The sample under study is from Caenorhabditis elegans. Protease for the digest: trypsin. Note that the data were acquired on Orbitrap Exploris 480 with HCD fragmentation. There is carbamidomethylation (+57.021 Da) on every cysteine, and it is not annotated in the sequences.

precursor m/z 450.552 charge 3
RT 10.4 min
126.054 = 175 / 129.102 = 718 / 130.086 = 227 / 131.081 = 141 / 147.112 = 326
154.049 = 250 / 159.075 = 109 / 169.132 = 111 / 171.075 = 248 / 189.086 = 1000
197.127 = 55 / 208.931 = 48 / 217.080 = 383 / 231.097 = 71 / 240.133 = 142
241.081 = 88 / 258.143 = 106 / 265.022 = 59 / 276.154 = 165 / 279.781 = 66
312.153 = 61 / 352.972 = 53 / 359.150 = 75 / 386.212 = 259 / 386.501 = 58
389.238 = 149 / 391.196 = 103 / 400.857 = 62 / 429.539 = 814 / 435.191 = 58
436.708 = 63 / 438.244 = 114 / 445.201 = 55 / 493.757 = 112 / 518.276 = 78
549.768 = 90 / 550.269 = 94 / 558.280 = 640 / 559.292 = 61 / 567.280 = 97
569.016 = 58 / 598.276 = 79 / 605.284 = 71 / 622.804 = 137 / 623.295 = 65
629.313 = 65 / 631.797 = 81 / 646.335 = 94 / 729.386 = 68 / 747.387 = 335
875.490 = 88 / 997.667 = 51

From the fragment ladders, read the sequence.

Precursor m/z 450.552, charge 3+, neutral mass 1348.634 Da.

The y-ion series, read from the C-terminus, with a start of 19.018 (water plus a proton):
y1 147.112: +128.094 = K
y2 276.154: +129.042 = E
y3 389.238: +113.084 = L/I
y4 518.276: +129.038 = E
y5 646.335: +128.059 = Q
y6 747.387: +101.052 = T
y7 875.490: +128.103 = K
Difference between MH+ and the last y ion: 474.15 = an unassigned stretch

So far the sequence reads (474.15 Da)KTQELEK, with masses in place of the unread parts. L = Leu or Ile.

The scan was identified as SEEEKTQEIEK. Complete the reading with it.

SEEE weighs 474.160, for the gap of 474.15.
Its calculated mass is 1348.636 Da, and the precursor gives 1348.634.

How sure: 99%
Explained peaks: 129.102 = y1-H2O, 130.086 = y1-NH3, 147.112 = y1, 189.086 = a2, 217.080 = b2, 258.143 = y2-H2O, 276.154 = y2, 389.238 = y3, 438.244 = y7^2+, 493.757 = y8-H2O^2+, 518.276 = y4, 558.280 = y9-H2O^2+, 567.280 = y9^2+, 622.804 = y10-H2O^2+, 623.295 = y10-NH3^2+, 629.313 = y5-NH3, 631.797 = y10^2+, 646.335 = y5, 729.386 = y6-H2O, 747.387 = y6, 875.490 = y7